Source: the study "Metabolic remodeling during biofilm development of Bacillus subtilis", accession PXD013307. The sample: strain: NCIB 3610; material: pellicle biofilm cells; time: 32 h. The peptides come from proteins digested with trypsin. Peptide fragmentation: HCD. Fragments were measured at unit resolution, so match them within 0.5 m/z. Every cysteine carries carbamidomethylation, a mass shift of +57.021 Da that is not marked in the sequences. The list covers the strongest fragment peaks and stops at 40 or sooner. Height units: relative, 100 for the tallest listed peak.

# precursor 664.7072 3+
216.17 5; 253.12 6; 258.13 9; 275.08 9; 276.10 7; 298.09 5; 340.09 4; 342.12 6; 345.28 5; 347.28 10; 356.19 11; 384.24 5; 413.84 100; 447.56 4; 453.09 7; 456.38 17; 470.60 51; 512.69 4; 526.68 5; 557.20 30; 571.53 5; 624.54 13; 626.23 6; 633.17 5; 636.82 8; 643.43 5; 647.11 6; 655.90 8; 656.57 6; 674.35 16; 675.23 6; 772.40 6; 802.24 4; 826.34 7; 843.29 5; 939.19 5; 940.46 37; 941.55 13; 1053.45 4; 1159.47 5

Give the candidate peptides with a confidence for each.
HHVLSHDIIPASKPIAEK
Estimated confidence: 99%

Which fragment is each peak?
mz,ion
413.84,b7(2+)
470.60,y9(2+) or b8(2+)
940.46,y9
557.20,y5
941.55,y9 13C
356.19,b6(2+) or b3-H2O
347.28,y3 or b6-H2O(2+)
258.13,y2-H2O
275.08,b2
826.34,b7
772.40,y7
526.68,b9(2+)
1053.45,y10

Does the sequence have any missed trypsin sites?
No missed sites.

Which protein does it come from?
Uncharacterized HTH-type transcriptional regulator YurK (yurK, O32152), residues 101 to 118.

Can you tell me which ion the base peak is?
m/z 413.84 represents b7(2+), namely the first 7 residues (HHVLSHD), charge 2+.